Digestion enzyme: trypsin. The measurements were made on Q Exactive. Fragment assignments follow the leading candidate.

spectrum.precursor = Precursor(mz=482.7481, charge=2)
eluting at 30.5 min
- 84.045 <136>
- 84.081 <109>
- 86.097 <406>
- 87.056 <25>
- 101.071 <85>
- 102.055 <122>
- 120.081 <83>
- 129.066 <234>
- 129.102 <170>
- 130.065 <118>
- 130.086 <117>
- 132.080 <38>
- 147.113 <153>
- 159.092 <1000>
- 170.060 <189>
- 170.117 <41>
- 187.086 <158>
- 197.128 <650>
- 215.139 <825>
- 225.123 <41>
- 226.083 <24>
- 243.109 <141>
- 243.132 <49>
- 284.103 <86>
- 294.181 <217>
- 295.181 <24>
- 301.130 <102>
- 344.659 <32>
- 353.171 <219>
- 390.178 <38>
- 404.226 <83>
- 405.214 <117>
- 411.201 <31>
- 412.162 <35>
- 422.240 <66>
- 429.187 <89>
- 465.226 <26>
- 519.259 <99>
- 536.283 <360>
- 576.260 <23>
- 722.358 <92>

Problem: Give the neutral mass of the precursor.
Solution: 963.482 Da, obtained as 2 × (m/z − 1.00728).

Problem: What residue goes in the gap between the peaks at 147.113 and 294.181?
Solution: Measured gap 147.068 versus residue mass 147.068: a match to phenylalanine (F).

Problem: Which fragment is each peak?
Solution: 147.113 y1, 294.181 y2, 422.240 y3, 536.283 y4, 722.358 y5, 243.132 b2, 129.102 y1-H2O, 130.086 y1-NH3, 404.226 y3-H2O, 405.214 y3-NH3, 519.259 y4-NH3, 353.171 y5-NH3 2+, 225.123 b2-H2O, 411.201 b3-H2O, 102.055 a1, 215.139 a2, 243.109 internal NQ, 301.130 internal WN, 390.178 internal NQF, 429.187 internal WNQ, 576.260 internal WNQF, 84.045 immonium E-H2O, 84.081 immonium K-NH3, 86.097 immonium L/I, 87.056 immonium N, 101.071 immonium Q, 120.081 immonium F, 159.092 immonium W

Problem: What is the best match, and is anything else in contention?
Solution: EIWNQFK
Chance of being right: 0.99
Could also be: none found